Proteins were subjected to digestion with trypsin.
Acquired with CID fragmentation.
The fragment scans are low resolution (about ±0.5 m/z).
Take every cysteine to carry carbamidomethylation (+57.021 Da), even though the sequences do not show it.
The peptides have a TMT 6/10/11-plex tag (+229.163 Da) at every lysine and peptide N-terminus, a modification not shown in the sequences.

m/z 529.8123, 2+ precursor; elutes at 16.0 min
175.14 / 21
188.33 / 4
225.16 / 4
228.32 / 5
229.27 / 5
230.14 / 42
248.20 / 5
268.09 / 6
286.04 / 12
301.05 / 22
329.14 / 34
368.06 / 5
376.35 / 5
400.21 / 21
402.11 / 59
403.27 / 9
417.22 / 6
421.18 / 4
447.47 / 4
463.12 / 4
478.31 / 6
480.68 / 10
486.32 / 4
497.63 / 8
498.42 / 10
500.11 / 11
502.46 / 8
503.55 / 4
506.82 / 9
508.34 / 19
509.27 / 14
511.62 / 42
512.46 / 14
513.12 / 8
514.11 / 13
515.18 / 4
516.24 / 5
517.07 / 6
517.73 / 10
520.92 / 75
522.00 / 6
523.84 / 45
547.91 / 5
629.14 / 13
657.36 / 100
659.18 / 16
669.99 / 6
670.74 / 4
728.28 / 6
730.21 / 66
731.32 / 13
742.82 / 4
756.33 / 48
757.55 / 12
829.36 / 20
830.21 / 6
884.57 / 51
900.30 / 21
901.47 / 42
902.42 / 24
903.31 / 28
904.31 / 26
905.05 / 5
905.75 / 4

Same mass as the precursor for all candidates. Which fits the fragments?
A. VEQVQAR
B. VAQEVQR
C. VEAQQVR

Option B. In terms of matched b and y ions, the counts are 5 for A, 9 for B and 7 for C.

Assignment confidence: strong
Annotation: 175.14 [y1+], 286.04 [y2-NH3+], 301.05 [a1+], 329.14 [b1+], 400.21 [b2+], 402.11 [y3+], 403.27 [y3+ isotope], 500.11 [a3+], 513.12 [y4-H2O+], 514.11 [y4-NH3+], 515.18 [y4-NH3+ isotope], 520.92 [precursor-H2O++], 657.36 [b4+], 659.18 [y5+], 730.21 [y6+], 731.32 [y6+ isotope], 756.33 [b5+], 884.57 [b6+]